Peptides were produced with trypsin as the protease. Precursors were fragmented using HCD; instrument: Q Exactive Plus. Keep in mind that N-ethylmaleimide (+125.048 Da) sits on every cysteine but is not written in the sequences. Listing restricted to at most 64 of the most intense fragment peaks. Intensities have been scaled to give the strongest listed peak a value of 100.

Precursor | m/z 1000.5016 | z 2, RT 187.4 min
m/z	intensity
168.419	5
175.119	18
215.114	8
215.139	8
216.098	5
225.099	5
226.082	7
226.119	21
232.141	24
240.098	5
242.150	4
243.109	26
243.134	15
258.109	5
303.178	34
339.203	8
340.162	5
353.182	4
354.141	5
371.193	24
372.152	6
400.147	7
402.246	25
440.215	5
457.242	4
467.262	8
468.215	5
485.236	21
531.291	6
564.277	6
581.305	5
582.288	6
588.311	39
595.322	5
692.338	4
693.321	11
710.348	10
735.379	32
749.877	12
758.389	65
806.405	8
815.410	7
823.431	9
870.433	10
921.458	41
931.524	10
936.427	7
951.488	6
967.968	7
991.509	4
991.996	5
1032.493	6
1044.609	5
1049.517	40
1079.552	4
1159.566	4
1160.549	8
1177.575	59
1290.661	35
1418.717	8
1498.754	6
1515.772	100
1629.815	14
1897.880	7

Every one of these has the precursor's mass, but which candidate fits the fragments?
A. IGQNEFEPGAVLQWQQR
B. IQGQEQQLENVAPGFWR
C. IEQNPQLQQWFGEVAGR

Answer: C

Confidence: high
Interpreted peaks: 175.119 (y1+) | 215.114 (y2-NH3+) | 215.139 (a2+) | 226.119 (internal PQ) | 232.141 (y2+) | 240.098 (internal EQ-H2O) | 242.150 (internal QL) | 243.109 (internal QN) | 243.134 (b2+) | 258.109 (internal EQ) | 303.178 (y3+) | 339.203 (internal PQL) | 340.162 (internal QNP) | 353.182 (b3-H2O+) | 354.141 (internal EQN-H2O) | 371.193 (b3+) | 372.152 (internal EQN) | 402.246 (y4+) | 457.242 (a4+) | 467.262 (internal PQLQ) | 485.236 (b4+) | 531.291 (y5+) | 564.277 (b5-H2O+) | 582.288 (b5+) | 588.311 (y6+) | 595.322 (internal PQLQQ) | 692.338 (b6-H2O+) | 693.321 (b6-NH3+) | 710.348 (b6+) | 735.379 (y7+) | 749.877 (y13-NH3++) | 758.389 (y13++) | 806.405 (b7-NH3+) | 815.410 (y14++) | 823.431 (b7+) | 870.433 (y15-H2O++) | 921.458 (y8+) | 951.488 (b8+) | 991.996 (precursor-NH3++) | 1032.493 (y9-NH3+) | 1049.517 (y9+) | 1079.552 (b9+) | 1159.566 (y10-H2O+) | 1160.549 (y10-NH3+) | 1177.575 (y10+) | 1290.661 (y11+) | 1418.717 (y12+) | 1498.754 (y13-NH3+) | 1515.772 (y13+) | 1629.815 (y14+)